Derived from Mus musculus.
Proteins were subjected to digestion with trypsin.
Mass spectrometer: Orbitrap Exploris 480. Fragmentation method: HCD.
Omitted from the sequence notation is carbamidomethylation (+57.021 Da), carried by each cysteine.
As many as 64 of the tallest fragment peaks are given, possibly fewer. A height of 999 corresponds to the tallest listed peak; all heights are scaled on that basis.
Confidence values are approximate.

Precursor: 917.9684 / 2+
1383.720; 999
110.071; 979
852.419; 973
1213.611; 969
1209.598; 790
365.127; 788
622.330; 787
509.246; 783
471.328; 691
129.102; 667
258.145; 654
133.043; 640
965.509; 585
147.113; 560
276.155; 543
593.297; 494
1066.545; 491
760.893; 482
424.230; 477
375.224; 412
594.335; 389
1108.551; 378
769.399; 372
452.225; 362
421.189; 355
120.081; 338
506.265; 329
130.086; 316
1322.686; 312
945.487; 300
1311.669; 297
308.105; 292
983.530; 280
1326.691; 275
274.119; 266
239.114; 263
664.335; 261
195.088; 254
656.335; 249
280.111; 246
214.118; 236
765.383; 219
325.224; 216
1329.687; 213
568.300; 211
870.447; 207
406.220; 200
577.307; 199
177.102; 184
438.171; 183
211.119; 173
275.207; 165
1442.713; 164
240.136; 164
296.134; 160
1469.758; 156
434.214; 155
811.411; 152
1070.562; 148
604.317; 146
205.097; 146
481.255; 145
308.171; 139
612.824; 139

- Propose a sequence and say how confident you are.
  VNTHGIFTISTASMVEK
Match confidence: almost certain, 99%

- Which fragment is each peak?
  110.071 immonium H; 120.081 immonium F; 129.102 y1-18; 130.086 y1-17; 147.113 y1; 195.088 internal HG; 211.119 internal TH-28; 214.118 b2; 239.114 internal TH; 258.145 y2-18; 276.155 y2; 296.134 internal THG; 308.171 internal HGI; 375.224 y3; 424.230 a4; 434.214 b4-18; 452.225 b4; 481.255 a5; 506.265 y4; 509.246 b5; 577.307 b11-18^2; 593.297 y5; 594.335 a6; 604.317 b6-18; 612.824 b12-18^2; 622.330 b6; 656.335 b13-18^2; 664.335 y6; 760.893 y14^2; 765.383 y7; 769.399 b7; 811.411 y15^2; 852.419 y8; 870.447 b8; 983.530 b9; 1066.545 y10; 1070.562 b10; 1213.611 y11; 1311.669 b13-18; 1326.691 y12; 1329.687 b13; 1383.720 y13; 1442.713 b14-18
Likely also present: GFCFITYTDEEPVKK (2+, m/z 917.43): 205.097 b2; 275.207 y2; 365.127 b3; 471.328 y4; 945.487 y8; 1108.551 y9; 1209.598 y10; 1322.686 y11; 1469.758 y12